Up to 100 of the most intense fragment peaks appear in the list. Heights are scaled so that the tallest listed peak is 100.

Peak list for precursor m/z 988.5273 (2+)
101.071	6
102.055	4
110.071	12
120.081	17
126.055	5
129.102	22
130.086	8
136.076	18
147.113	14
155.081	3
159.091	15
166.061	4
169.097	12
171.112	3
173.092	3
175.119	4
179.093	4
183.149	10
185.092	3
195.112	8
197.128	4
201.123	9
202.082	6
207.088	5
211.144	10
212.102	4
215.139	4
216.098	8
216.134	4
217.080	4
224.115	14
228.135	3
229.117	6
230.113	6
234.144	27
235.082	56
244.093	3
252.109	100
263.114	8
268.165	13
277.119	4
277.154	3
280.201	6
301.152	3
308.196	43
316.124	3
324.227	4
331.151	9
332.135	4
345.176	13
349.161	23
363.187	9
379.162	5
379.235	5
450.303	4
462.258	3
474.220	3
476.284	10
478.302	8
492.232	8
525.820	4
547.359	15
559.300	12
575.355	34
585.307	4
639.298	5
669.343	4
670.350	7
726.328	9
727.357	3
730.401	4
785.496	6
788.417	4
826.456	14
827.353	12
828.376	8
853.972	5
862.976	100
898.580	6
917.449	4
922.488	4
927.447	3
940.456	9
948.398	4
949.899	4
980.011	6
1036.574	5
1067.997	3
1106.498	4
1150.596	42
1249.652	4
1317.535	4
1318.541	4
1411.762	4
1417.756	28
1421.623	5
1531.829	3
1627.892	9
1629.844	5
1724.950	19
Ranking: {"NHPPLPAVPIITSFEESK": "confident"}
PTMs: none
Molecular formula: C91H142N22O27
Precursor mass error: -0.7 ppm
Explained intensity: 74%
Bonds covered: 12 of 17
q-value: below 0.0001
Order taken from the database: N1-H2, P4-L5, P6-V8, I11-T12
Interpreted peaks:
102.055  immonium E
110.071  immonium H
120.081  immonium F
129.102  y1-H2O
130.086  y1-NH3
147.113  y1
169.097  internal PA
171.112  internal AV
183.149  internal PL-CO
195.112  internal PP
197.128  internal VP
211.144  internal PL
215.139  internal IT
216.134  y2-H2O
217.080  internal ES
224.115  a2
234.144  y2
235.082  b2-NH3
252.109  b2
268.165  internal PAV
277.119  internal FE
308.196  internal PPL
324.227  internal PII
331.151  b3-H2O
332.135  b3-NH3
345.176  y3-H2O
349.161  b3
363.187  y3
379.235  internal PLPA
462.258  b9(2+)
474.220  y4-H2O
476.284  internal PPLPA
478.302  internal PLPAV
492.232  y4
559.300  b5
575.355  internal PPLPAV
639.298  y5
726.328  y6
826.456  b8
853.972  y16-H2O(2+)
862.976  y16(2+)
940.456  y8
980.011  precursor-NH3(2+)
1150.596  y10
1417.756  y13
1627.892  y15
1724.950  y16

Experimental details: The sample was obtained from Drosophila melanogaster. Digestion of the proteins employed trypsin. Spectra from Q Exactive, fragmentation method HCD.